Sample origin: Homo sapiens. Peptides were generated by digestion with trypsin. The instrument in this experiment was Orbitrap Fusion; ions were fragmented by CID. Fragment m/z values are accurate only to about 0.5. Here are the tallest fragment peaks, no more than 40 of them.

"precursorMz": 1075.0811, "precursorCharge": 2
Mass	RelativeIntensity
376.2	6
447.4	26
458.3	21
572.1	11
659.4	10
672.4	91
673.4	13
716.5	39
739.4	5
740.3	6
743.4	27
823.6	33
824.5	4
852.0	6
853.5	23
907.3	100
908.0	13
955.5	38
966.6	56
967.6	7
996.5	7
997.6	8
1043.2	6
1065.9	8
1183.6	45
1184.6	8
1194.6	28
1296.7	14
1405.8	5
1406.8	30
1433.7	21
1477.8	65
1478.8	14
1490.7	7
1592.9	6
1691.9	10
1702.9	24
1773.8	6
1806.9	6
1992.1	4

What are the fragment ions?
672.4 [b4]; 1477.8 [y12]; 966.6 [y7]; 1183.6 [b9]; 716.5 [y5]; 955.5 [b7]; 1406.8 [y11]; 1194.6 [y9]; 743.4 [b5]; 447.4 [y2]; 1702.9 [b14]; 853.5 [y6]; 458.3 [b2]; 1433.7 [b11]; 1296.7 [b10]; 1478.8 [y12+i]; 673.4 [b4+i]; 1691.9 [y14]; 659.4 [y4]; 1065.9 [prec-H2O(2+)]; 1184.6 [b9+i]; 1490.7 [b12]; 967.6 [y7+i]; 1773.8 [b15]; 376.2 [y1]; 1806.9 [y15]; 1592.9 [y13]; 852.0 [b14(2+)]; 739.4 [y12(2+)]; 1405.8 [a11]

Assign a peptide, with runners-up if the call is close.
{"[+229.1629]-IDVDAPDIDIHGPDAK[+229.1629]": 0.99}

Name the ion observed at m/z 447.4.
The signal at m/z 447.4 is annotated y2: the last 2 residues (AK), charge 1+.

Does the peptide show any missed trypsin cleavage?
None present.

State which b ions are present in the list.
b2, b4, b5, b7, b9, b10, b11, b12, b14 and b15.

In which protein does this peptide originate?
Neuroblast differentiation-associated protein AHNAK (AHNAK, Q09666), residues 3260 to 3275.